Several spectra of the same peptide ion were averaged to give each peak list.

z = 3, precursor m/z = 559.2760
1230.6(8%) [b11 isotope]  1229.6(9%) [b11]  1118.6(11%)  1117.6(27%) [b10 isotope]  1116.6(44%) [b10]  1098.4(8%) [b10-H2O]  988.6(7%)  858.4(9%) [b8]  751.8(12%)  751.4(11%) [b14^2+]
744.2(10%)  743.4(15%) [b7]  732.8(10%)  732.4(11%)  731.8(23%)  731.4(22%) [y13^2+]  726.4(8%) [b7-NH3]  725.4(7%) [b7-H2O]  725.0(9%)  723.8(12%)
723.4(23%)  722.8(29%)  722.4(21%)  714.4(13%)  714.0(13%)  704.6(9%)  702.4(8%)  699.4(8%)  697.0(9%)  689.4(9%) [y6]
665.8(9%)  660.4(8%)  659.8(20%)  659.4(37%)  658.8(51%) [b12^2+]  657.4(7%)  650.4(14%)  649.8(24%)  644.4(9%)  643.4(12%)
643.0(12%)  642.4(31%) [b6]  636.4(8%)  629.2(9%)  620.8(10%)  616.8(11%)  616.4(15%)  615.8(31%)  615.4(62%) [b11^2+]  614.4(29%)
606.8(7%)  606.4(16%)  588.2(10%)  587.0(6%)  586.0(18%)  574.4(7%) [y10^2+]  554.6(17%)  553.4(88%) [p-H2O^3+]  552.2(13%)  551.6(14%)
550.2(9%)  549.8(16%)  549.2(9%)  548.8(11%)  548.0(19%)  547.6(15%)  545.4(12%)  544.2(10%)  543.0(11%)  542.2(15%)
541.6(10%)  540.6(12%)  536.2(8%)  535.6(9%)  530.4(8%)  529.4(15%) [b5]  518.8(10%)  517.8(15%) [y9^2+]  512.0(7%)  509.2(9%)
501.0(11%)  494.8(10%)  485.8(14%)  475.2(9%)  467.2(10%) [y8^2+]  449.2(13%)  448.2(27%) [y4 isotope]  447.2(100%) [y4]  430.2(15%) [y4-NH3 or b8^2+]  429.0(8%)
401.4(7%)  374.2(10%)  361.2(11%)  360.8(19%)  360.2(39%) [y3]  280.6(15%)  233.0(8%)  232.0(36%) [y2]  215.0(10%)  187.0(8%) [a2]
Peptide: TLADQLTDEELSQGR (99%)
Elemental formula: C68H114N20O29; Calculated mass: 1674.8061 Da; Residues whose order the peaks leave open: T1-L2, A3-Q5

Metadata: Species sampled: Danio rerio. MS2 fragmentation method: CID. Expect fragment mass errors of up to 0.5 m/z.